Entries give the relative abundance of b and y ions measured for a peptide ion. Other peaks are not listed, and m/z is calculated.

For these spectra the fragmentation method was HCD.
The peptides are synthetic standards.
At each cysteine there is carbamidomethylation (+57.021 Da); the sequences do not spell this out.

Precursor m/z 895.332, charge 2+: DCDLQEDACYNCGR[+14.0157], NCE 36
189.135 3 y1
246.156 5 y2
276.065 39 b2
391.092 100 b3
406.187 12 y3
504.176 9 b4
520.230 15 y4
683.293 23 y5
843.324 32 y6
914.361 49 y7
1029.388 44 y8
1158.430 60 y9
1286.489 24 y10

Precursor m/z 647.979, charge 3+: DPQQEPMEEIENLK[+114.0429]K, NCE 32
147.113 14 y1
213.087 9 b2
341.146 11 b3
389.251 39 y2
469.204 24 b4
502.335 19 y3
598.247 100 b5
616.378 39 y4
672.845 10 y10^2
695.299 19 b6
745.420 68 y5
826.340 24 b7
858.504 30 y6
955.383 30 b8
987.547 13 y7
1084.425 38 b9
1116.589 13 y8
1247.630 5 y9

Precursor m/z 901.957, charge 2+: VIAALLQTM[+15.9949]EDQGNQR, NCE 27
175.119 10 y1
213.160 27 b2
284.197 45 b3
303.178 11 y2
355.234 100 b4
417.220 8 y3
468.318 93 b5
474.242 35 y4
547.730 2 y9^2
581.402 32 b6
602.300 33 y5
611.759 7 y10^2
668.302 12 y11^2
709.461 13 b7
717.327 24 y6
724.844 9 y12^2
760.362 7 y13^2
795.881 10 y14^2
810.508 8 b8
846.370 26 y7
852.423 2 y15^2
957.544 1 b9
993.405 36 y8
1086.586 3 b10
1094.453 80 y9
1201.613 2 b11
1222.512 79 y10
1329.672 2 b12
1335.596 62 y11
1448.680 18 y12
1519.717 7 y13
1590.754 8 y14

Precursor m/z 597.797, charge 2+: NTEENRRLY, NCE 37
182.081 52 y1
216.098 98 b2
295.165 27 y2
345.140 17 b3
361.209 100 y5^2
425.730 56 y6^2
450.718 100 b7^2
451.266 31 y3
490.251 31 y7^2
507.260 40 b8^2
540.775 23 y8^2
744.327 23 b6
979.496 21 y7

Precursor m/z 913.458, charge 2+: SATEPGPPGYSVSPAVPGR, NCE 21
329.193 47 y3
389.167 4 b4
543.241 3 b6
596.352 6 y6
642.341 10 y13^2
683.383 6 y7
719.378 100 y15^2
783.899 6 y16^2
834.423 4 y17^2
869.484 4 y9
957.431 4 b10
1143.532 3 b12
1230.564 3 b13
1283.674 3 y13
1340.696 1 y14
1437.749 10 y15
1497.722 20 b16